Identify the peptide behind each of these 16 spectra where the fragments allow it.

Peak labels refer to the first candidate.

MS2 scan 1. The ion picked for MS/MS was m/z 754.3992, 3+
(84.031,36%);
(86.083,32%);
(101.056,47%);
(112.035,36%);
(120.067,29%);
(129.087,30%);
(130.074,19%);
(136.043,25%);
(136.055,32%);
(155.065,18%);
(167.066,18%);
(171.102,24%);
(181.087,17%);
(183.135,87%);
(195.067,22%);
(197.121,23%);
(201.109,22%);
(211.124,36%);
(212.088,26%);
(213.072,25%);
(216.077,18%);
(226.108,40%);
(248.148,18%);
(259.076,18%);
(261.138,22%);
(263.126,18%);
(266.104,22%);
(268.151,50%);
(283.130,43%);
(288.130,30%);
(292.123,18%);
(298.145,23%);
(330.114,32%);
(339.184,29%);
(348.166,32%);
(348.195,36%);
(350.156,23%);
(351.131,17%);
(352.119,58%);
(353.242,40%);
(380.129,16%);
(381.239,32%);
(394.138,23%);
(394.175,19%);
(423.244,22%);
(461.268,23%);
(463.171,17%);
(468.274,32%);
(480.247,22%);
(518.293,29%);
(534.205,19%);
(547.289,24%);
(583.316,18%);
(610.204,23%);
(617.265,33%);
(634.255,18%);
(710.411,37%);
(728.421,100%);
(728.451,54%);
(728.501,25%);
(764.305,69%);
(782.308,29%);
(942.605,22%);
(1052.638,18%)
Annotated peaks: y(3) = 348.195, y(4) = 461.268, b(4)-H2O = 463.171, y(5) = 518.293, y(7)-H2O = 710.411, y(7) = 728.421, b(7)-H2O = 764.305, b(7) = 782.308
Proposed sequence: M(+15.99)GFEEATPIQAQTIPLGLSNK (confidence 65%); alternatively something unlisted (confidence 35%)
Measured neutral mass: 2260.176 Da

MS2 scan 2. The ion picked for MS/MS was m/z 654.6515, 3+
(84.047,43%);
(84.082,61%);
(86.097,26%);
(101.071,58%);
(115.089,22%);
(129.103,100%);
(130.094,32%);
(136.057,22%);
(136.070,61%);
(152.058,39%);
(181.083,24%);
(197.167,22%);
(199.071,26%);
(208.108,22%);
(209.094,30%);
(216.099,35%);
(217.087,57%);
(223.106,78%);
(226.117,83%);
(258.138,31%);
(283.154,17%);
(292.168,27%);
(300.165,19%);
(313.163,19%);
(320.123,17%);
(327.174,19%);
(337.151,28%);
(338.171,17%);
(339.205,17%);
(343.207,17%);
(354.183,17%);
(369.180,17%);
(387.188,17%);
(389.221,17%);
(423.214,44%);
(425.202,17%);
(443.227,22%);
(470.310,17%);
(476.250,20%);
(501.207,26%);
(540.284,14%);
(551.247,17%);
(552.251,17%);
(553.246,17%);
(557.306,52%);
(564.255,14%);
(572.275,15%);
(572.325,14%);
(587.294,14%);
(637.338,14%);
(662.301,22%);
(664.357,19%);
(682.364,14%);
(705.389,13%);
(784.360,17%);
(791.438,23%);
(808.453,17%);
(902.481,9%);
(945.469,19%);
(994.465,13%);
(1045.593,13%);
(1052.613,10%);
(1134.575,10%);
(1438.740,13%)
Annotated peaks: none made
Proposed sequence: unidentified
Measured neutral mass: 1960.933 Da

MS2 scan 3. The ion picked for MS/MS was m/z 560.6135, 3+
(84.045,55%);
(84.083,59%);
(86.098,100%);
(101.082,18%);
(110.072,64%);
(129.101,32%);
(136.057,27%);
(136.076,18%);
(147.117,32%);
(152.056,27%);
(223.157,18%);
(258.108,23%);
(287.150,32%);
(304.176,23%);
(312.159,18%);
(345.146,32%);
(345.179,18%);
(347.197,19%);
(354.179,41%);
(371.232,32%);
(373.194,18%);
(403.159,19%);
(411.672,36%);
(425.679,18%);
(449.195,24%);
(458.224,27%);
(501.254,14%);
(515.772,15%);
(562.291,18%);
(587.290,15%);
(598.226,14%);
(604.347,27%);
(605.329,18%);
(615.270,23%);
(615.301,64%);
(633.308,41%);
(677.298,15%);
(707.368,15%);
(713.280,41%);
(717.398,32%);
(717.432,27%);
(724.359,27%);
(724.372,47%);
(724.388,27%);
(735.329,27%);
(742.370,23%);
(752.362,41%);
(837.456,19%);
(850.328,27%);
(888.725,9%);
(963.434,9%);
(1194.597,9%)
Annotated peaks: imm. E-H2O = 84.045, imm. L/I = 86.098, imm. H = 110.072, y(1)-H2O = 129.101, b(2)-NH3 = 287.150, b(2) = 304.176, y(3)-NH3 = 371.232, b(3)-H3PO4 = 373.194, b(6)^2 = 425.679, internal LSEQ = 458.224, b(4)-H3PO4 = 501.254, y(10)^2 = 605.329, b(5)-H3PO4 = 615.301, b(5) = 713.280, b(6)-H3PO4 = 752.362, b(6) = 850.328, b(7) = 963.434, b(10)-H3PO4 = 1194.597
Proposed sequence: FRS(+79.97)QNHILSEQLK (confidence 90%)
Calculated monoisotopic mass: 1678.8192 Da
Cleavages seen: 5 of 12
Measured neutral mass: 1678.819 Da

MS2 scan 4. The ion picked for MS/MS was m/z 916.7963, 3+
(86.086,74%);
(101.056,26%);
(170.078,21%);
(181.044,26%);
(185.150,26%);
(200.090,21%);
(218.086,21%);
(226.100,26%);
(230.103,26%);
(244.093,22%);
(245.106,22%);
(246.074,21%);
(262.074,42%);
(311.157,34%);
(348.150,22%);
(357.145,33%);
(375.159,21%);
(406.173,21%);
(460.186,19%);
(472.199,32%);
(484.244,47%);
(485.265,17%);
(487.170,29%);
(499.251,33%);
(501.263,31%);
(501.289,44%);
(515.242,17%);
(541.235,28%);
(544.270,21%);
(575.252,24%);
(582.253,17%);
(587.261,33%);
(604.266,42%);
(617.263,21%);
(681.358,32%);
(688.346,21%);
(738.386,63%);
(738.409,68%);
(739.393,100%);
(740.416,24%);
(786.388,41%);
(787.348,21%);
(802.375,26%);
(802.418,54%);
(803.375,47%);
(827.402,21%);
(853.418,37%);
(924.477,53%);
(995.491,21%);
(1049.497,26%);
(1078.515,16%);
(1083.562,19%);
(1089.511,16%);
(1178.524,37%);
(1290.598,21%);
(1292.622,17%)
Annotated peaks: y(13)^2 = 786.388, b(14)^2 = 827.402, b(16)^2 = 924.477, y(16)-H2O^2 = 995.491, y(9)-NH3 = 1078.515
Proposed sequence: GALHHKPC(+57.02)YIMMTIPPY(+79.97)GISILR (confidence 35%); alternatively AYGAFEGIVLGNRELQTAASTRS(+79.97)TR (confidence 15%); alternatively GALHHKPC(+57.02)YIMMTIPPYGIS(+79.97)ILR (confidence 15%); alternatively something unlisted (confidence 35%)
Measured neutral mass: 2747.367 Da

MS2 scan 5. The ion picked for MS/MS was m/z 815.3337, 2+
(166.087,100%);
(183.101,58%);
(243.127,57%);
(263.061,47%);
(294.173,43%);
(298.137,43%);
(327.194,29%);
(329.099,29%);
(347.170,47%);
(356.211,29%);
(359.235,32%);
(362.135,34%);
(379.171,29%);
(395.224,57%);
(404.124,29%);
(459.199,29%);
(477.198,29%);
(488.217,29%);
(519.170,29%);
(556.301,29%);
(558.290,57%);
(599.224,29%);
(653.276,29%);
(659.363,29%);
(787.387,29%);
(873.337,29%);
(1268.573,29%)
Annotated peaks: b(3)-CH4SO = 298.137, b(3) = 362.135, y(3) = 395.224, y(4) = 558.290, y(6) = 787.387, b(8)-H3PO4 = 873.337
Proposed sequence: VM(+15.99)DENS(+79.97)AQTYTFK (confidence 85%); alternatively something unlisted (confidence 15%)
Calculated monoisotopic mass: 1628.6430 Da
Cleavages seen: 4 of 12
Measured neutral mass: 1628.653 Da

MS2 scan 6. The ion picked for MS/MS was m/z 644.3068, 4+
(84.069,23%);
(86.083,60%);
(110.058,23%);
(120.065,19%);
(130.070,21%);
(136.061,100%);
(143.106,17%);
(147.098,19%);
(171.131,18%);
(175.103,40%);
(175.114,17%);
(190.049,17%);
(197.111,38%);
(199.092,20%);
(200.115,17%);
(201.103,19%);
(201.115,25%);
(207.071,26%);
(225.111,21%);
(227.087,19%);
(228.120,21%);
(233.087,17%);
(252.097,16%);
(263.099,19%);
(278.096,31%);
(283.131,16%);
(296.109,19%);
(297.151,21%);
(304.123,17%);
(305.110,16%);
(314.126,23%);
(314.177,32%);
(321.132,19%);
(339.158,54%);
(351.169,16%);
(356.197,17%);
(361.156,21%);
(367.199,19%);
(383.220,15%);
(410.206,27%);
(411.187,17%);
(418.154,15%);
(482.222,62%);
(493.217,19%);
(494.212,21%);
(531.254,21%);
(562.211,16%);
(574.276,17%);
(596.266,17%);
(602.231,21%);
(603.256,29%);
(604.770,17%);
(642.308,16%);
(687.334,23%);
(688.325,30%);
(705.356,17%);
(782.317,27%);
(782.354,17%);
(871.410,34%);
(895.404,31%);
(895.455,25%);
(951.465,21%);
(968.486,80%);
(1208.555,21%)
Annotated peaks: none made
Proposed sequence: unassigned
Measured neutral mass: 2573.198 Da

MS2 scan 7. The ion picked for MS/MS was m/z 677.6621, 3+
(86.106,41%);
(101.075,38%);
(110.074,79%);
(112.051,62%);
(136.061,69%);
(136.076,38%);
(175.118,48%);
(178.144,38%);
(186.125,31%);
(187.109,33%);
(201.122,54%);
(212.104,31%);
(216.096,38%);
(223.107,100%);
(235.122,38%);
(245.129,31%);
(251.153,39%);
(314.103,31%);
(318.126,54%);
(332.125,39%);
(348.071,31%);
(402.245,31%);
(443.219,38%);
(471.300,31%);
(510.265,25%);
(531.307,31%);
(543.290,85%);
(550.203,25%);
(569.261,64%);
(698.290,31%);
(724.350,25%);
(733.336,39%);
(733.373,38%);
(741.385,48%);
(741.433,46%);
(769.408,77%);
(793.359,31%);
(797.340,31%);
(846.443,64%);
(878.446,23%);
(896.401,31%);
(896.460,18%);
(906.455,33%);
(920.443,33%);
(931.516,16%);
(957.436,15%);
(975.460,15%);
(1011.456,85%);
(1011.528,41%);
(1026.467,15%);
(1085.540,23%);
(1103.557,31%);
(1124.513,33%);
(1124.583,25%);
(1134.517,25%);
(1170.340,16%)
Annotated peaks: none made
Proposed sequence: none found
Measured neutral mass: 2029.964 Da

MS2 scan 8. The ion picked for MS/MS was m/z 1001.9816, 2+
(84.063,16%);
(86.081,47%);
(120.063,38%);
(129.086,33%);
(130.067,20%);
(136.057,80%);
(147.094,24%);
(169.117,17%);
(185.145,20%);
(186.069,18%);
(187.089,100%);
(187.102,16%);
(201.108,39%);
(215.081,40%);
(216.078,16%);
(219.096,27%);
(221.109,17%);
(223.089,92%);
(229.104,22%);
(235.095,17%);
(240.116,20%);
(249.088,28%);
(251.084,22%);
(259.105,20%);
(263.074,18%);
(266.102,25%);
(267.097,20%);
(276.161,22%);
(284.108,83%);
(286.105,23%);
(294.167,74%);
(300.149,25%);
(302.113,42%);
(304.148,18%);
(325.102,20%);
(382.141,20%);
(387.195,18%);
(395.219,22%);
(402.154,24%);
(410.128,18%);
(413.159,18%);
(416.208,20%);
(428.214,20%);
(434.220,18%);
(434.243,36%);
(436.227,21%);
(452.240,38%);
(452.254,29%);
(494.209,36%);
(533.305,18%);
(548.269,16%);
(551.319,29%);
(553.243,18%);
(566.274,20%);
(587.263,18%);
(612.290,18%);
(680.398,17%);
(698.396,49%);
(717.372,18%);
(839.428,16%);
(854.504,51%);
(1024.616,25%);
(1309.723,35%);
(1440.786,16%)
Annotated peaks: none made
Proposed sequence: unknown
Measured neutral mass: 2001.949 Da

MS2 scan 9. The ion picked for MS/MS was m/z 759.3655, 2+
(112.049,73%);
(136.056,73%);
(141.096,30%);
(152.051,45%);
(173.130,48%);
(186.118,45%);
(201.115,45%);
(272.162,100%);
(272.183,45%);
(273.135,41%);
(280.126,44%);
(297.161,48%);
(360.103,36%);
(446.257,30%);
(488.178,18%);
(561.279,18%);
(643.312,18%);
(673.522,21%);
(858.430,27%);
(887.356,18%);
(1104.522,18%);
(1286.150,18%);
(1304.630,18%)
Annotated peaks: b(3)-H2O = 297.161, y(4) = 446.257, y(5) = 561.279, y(11) = 1304.630
Proposed sequence: NVTVNWQDDEVAK (confidence 70%); alternatively something unlisted (confidence 30%)
Measured neutral mass: 1516.716 Da

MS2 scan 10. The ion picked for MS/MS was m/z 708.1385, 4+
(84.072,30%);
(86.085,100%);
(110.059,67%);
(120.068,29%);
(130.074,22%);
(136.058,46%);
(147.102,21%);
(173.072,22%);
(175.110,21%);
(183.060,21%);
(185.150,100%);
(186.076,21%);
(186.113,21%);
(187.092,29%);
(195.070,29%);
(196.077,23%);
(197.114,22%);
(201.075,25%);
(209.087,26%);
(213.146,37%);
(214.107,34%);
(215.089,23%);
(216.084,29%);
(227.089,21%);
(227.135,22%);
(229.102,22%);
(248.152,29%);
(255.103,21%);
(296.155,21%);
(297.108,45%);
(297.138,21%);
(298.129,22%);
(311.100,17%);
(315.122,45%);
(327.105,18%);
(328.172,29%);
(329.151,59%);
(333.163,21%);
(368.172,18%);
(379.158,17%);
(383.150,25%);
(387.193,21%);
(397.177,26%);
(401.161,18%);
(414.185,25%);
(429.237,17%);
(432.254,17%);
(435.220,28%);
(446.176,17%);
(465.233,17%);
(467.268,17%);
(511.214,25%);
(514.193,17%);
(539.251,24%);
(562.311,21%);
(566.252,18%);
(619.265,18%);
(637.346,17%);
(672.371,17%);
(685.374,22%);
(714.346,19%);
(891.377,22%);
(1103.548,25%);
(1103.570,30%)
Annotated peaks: none made
Proposed sequence: unknown
Measured neutral mass: 2828.525 Da

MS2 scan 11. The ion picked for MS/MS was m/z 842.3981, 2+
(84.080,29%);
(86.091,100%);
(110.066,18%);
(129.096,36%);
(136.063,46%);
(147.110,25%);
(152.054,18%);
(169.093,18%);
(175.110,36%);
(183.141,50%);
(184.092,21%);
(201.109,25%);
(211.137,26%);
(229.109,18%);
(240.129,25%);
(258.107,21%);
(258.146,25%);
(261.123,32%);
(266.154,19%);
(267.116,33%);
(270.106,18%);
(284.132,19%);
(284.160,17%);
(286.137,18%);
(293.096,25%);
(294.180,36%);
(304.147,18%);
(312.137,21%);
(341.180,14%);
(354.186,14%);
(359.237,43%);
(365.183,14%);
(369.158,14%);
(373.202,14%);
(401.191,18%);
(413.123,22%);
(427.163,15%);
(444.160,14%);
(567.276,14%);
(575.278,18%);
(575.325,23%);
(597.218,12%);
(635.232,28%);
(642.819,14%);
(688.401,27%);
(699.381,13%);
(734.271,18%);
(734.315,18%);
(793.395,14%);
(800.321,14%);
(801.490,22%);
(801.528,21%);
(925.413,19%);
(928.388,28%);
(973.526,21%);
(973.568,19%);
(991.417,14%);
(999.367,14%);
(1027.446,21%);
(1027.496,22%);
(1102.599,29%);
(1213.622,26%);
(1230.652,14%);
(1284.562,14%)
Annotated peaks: none made
Proposed sequence: none found
Measured neutral mass: 1682.782 Da

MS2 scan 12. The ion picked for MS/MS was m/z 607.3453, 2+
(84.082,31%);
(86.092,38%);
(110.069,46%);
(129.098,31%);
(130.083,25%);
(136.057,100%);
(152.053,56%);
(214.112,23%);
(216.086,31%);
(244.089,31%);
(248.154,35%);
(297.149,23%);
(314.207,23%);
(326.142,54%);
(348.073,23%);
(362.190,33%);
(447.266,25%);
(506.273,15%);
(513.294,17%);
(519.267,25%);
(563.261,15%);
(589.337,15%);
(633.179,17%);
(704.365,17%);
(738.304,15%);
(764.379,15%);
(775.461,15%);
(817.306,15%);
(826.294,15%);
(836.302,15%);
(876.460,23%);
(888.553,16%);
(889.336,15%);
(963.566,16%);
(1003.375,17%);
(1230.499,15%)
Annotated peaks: imm. K-NH3 = 84.082, imm. H = 110.069, b(3) = 326.142, y(9)^2 = 513.294, y(7) = 775.461, y(8) = 888.553
Proposed sequence: TSHITIVVSEK (confidence 55%); alternatively something unlisted (confidence 45%)
Measured neutral mass: 1212.676 Da

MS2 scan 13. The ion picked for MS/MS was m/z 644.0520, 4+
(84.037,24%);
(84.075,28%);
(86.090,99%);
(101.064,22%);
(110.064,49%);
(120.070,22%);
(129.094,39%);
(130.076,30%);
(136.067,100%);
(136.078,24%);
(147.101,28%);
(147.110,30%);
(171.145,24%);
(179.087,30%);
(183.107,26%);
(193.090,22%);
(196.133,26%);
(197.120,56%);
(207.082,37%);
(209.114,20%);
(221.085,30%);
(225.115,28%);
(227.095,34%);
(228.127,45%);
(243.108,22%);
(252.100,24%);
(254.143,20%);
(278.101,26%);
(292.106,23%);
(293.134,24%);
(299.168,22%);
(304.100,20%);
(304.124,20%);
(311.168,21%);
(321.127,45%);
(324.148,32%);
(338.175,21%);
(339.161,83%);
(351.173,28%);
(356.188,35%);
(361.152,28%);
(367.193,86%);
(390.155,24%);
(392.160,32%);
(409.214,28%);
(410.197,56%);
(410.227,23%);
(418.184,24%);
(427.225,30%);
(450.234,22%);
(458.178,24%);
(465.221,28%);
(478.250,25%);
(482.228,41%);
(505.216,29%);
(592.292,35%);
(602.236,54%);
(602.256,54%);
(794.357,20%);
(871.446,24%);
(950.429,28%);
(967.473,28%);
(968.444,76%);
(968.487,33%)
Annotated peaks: none made
Proposed sequence: none found
Measured neutral mass: 2572.179 Da

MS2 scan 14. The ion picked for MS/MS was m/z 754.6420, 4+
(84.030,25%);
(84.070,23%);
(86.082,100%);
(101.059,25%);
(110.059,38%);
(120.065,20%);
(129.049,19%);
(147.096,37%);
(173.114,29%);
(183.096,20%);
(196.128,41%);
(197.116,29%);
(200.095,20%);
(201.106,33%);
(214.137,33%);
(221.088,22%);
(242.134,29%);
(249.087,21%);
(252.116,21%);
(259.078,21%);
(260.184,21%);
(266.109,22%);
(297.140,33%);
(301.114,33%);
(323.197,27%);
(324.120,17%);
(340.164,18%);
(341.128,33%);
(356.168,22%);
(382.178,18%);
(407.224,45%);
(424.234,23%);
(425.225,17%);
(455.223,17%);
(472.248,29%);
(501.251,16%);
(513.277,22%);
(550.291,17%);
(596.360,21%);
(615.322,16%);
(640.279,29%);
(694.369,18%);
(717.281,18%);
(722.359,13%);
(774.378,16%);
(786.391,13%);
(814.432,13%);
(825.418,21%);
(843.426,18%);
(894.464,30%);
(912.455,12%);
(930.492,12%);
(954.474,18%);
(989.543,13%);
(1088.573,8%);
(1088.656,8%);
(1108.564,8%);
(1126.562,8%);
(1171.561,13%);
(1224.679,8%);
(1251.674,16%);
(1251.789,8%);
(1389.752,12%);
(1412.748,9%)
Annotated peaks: none made
Proposed sequence: not identified
Measured neutral mass: 3014.539 Da

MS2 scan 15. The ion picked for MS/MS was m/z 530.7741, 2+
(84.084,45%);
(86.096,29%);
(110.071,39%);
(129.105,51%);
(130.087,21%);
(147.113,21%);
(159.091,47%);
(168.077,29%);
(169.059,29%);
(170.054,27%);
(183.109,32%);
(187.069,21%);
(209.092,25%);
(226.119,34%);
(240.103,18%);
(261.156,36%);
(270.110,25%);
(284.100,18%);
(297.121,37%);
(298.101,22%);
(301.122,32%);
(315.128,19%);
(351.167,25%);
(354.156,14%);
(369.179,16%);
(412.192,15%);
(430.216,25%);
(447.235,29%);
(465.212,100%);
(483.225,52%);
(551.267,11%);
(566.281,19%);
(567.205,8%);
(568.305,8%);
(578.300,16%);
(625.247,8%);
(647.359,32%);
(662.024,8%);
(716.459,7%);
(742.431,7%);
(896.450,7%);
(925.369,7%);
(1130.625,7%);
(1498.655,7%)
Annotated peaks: imm. L/I = 86.096, y(1)-NH3 = 130.087, y(1) = 147.113, imm. W = 159.091, b(2)-H2O = 168.077, b(2)-NH3 = 169.059, y(2) = 261.156, b(3)-H2O = 297.121, b(3)-NH3 = 298.101, b(3) = 315.128, y(3)-NH3 = 430.216, y(3) = 447.235, b(5)-H2O = 483.225, y(5) = 647.359
Proposed sequence: QGEVSIWNK (confidence 90%)
Calculated monoisotopic mass: 1059.5349 Da
Cleavages seen: 5 of 8
Measured neutral mass: 1059.534 Da

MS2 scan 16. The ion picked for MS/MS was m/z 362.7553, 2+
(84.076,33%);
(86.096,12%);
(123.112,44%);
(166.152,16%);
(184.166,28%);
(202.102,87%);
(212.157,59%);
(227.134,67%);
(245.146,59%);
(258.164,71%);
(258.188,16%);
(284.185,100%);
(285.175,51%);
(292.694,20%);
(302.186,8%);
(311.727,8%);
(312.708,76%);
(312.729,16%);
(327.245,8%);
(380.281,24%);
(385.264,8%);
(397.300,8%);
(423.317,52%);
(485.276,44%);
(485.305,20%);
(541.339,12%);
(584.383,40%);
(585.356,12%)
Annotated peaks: none made
Proposed sequence: unassigned
Measured neutral mass: 723.496 Da

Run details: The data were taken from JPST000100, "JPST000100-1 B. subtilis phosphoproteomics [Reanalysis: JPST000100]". The specimen is from Bacillus subtilis. The digesting enzyme was trypsin. Measurements were performed with TripleTOF 5600 as the instrument.